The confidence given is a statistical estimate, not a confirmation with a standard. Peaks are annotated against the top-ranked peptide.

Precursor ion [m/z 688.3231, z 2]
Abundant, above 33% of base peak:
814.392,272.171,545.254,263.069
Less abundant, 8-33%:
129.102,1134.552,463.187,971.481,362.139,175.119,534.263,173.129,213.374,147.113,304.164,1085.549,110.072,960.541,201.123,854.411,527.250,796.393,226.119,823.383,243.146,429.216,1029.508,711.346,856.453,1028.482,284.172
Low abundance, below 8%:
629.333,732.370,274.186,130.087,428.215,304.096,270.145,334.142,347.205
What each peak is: 147.113 y(1); 545.254 y(5); 814.392 y(8); 1028.482 y(10); 201.123 b(2); 463.187 b(4); 129.102 y(1)-18; 130.087 y(1)-17; 527.250 y(5)-18; 796.393 y(8)-18; 173.129 a(2); 270.145 internal PTA; 362.139 internal M(+15.99)DV
Ranked matches:
1. SLM(+15.99)DVPTAPN(+0.98)GEK (prob. 90%)
Formula: C57H94N14O23S
Theoretical neutral mass: 1374.6337 Da
Error: -1.5 ppm
Backbone bonds with an ion: 6 of 12
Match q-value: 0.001
Precursor neutral mass: 1374.632 Da

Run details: Sample from Maribacter sp. MAR_2009_72. Sample details: strain: MAR_2009_72 (DSM 29384); material: cells; medium: HaHa_100V with 0.3 g/L casamino acids; treatment: galactose; dose: 2 g/L; time: harvest at OD600 0.25. Enzyme used for proteolysis: trypsin. Precursors were fragmented using HCD; instrument: Q Exactive HF.